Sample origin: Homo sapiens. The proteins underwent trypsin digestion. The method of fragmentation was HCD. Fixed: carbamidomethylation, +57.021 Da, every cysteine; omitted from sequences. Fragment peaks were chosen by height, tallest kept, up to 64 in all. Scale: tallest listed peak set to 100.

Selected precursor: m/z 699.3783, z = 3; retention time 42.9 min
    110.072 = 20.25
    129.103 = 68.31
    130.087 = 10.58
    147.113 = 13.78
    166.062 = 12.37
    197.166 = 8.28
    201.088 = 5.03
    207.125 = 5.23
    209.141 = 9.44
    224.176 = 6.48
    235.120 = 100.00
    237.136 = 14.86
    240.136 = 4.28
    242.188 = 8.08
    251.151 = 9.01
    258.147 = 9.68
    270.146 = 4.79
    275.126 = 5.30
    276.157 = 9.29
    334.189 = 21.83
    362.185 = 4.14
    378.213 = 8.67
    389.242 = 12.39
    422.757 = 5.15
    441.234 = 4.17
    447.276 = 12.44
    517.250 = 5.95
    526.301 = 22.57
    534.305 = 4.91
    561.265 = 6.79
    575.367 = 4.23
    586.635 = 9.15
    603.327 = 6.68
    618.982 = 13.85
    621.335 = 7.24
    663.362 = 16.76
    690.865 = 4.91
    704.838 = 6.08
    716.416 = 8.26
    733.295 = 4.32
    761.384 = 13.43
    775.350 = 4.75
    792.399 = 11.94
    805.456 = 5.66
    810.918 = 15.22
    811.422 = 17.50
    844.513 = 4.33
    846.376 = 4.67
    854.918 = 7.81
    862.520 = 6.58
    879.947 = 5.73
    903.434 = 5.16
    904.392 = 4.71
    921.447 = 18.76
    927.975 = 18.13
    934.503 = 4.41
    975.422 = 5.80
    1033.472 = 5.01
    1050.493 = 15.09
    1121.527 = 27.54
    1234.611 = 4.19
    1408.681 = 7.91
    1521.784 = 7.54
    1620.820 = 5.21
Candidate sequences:
1. KLPHVLSSIAEEEHHLEK, 99%
Modifications: none | Monoisotopic mass: 2095.1062 Da | Precursor error: +3.3 ppm | Intensity explained: 83% | Cleavages seen: 15 of 17
Explained peaks:
110.072  immonium H
129.103  y1-18
130.087  y1-17
147.113  y1
201.088  int. AE
207.125  int. PH-28
209.141  int. HV-28
224.176  b2-18
235.120  int. PH
237.136  int. HV
242.188  b2
251.151  int. HL
258.147  y2-18
275.126  int. HH
276.157  y2
334.189  int. PHV
389.242  y3
422.757  b8-18^2
447.276  int. LPHV
526.301  y4
534.305  int. PHVLS
561.265  y9^2
575.367  b5
586.635  y15^3
618.982  y16^3
621.335  int. PHVLSS
663.362  y5
704.838  y12^2
761.384  y13^2
792.399  y6
810.918  y14^2
811.422  y14^2+i
844.513  b8-18
862.520  b8
903.434  y7-18
921.447  y7
927.975  y16^2
1033.472  y8-17
1050.493  y8
1121.527  y9
1234.611  y10
1408.681  y12
1620.820  y14